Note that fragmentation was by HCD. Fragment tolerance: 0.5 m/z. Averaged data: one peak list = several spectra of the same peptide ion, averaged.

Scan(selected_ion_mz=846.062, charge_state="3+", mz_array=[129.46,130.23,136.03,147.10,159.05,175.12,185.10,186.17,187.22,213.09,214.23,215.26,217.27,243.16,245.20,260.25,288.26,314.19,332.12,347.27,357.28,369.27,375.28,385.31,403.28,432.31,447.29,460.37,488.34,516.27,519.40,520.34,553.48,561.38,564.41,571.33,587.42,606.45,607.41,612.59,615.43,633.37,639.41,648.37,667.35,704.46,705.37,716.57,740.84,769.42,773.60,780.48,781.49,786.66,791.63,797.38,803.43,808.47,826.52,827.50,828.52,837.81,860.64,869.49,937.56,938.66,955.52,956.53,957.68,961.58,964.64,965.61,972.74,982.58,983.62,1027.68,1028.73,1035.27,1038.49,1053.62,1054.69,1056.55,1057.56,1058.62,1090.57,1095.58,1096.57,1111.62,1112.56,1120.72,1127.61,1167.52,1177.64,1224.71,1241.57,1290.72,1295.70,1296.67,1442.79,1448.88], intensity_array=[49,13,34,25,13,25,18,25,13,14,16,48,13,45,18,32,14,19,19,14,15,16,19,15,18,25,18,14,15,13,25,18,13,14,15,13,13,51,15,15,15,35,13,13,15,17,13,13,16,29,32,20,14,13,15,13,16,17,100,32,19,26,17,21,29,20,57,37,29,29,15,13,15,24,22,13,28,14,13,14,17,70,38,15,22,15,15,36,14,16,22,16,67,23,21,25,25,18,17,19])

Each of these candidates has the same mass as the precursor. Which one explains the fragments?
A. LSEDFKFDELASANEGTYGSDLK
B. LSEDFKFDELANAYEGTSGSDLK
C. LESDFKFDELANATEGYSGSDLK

C, peptide LESDFKFDELANATEGYSGSDLK. Matched ions (b and y): 13 for A, 21 for B and 26 for C.

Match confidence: almost certain
What each peak is:
mz,ion
826.52,y8
1056.55,y10
955.52,y9
606.45,y6
215.26,a2
243.16,b2
1057.56,y10 13C
956.53,y9 13C
1111.62,b9
136.03,immonium Y
827.50,y8 13C
260.25,y2
769.42,y7
147.10,y1
1295.70,b11
519.40,y5
982.58,b8
1224.71,b10
1127.61,y11
1241.57,y12
375.28,y3
1296.67,b11 13C
808.47,y8-H2O or y22+++
740.84,b13++
357.28,y3-H2O
607.41,y6 13C
791.63,b14++
385.31,y7++
564.41,y11++
1112.56,b9 13C